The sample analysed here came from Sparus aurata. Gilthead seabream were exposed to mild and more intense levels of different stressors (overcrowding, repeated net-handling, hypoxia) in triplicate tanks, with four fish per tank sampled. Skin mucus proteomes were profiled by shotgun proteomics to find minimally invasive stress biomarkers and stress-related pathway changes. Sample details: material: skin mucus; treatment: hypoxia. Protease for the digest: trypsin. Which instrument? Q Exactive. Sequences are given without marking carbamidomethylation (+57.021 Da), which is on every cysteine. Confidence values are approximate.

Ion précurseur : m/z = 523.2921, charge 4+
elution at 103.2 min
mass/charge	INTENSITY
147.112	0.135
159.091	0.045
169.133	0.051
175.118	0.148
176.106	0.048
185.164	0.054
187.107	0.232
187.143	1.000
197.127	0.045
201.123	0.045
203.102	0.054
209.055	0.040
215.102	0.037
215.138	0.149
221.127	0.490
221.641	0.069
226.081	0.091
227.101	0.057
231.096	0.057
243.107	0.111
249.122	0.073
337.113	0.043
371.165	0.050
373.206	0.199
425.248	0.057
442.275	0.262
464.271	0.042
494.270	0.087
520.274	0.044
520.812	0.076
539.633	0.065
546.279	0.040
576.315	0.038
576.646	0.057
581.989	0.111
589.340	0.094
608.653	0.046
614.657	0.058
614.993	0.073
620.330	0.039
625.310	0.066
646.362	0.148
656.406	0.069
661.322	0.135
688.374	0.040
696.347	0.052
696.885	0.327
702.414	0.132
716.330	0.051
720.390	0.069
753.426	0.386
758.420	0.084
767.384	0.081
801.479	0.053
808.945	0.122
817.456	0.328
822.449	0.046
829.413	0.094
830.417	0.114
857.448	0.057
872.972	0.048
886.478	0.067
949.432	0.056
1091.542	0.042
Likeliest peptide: TLNQQLTNHIRDTLPGLR (prob. 0.99)
Formula: C89H152N30O28 | Matched intensity: 50% | Bond coverage: 11 of 17
Marked peaks: 175.118 (y1 +R), 442.275 (y4 +PGL), 221.641 (y4++), 656.406 (y6 +TL), 464.271 (y8++ +RD), 520.812 (y9++ +I), 589.340 (y10++ +H), 646.362 (y11++ +N), 696.885 (y12++ +T), 753.426 (y13++ +L), 817.456 (y14++ +Q), 215.138 (b2 +TL), 425.248 (y4-NH3), 688.374 (y12-NH3++), 808.945 (y14-NH3++), 872.972 (y15-NH3++), 197.127 (b2-H2O), 187.143 (a2), 243.107 (internal NQ), 371.165 (internal NQQ)